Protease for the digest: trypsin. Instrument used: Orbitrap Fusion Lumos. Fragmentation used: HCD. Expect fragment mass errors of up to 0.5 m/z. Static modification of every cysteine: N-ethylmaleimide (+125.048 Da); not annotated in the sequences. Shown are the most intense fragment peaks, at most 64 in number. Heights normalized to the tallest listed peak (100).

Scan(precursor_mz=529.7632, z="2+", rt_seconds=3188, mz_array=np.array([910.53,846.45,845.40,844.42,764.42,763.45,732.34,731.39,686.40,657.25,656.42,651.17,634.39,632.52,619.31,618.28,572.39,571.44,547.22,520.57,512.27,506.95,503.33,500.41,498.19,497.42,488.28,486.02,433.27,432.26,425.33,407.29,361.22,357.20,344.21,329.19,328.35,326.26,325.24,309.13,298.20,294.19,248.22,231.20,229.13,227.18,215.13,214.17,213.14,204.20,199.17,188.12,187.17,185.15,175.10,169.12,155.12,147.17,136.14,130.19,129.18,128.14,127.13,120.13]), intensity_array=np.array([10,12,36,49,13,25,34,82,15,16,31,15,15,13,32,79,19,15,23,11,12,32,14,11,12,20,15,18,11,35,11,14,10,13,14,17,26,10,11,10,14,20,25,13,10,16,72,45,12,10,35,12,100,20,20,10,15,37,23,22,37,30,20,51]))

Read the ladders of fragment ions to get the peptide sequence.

In neutral form, the 2+ precursor at m/z 529.7632 has a mass of 1057.512 Da.

Series: y; read from: C-terminus; start: water plus a proton (19.018):
y1 147.17: +128.15 = K/Q
y2 204.20: +57.03 = G
y3 432.26: +228.06 = C(+125.05)
y4 547.22: +114.96 = D
y5 618.28: +71.06 = A
y6 731.39: +113.11 = L/I
y7 844.42: +113.03 = L/I
The gap from the last y ion to the whole peptide (MH+) is 214.10, which corresponds to a gap that fits D + V, or L/I + T (order open)

b fragments, read from the N-terminus, starting with one proton (1.007):
b2 215.13: +214.12 = a gap that fits D + V, or L/I + T (order open)
b3 328.35: +113.22 = L/I
b5 512.27: +183.92 = a gap that fits A + L/I, or P + S (order open)

So far the sequence reads [gap 214.12]LLADCG(K/Q), with masses in place of the unread parts. Leu and Ile weigh the same, so both are written L.

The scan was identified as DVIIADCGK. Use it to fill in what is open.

Gap 214.12 -> DV (214.095)
Its calculated mass is 1057.511 Da, and the precursor gives 1057.512.

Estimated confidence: 99%
Explained peaks:
- 129.18: y1-H2O
- 147.17: y1
- 187.17: a2
- 204.20: y2
- 215.13: b2
- 328.35: b3
- 432.26: y3
- 433.27: y3 13C
- 512.27: b5
- 547.22: y4
- 618.28: y5
- 619.31: y5 13C
- 731.39: y6
- 732.34: y6 13C
- 844.42: y7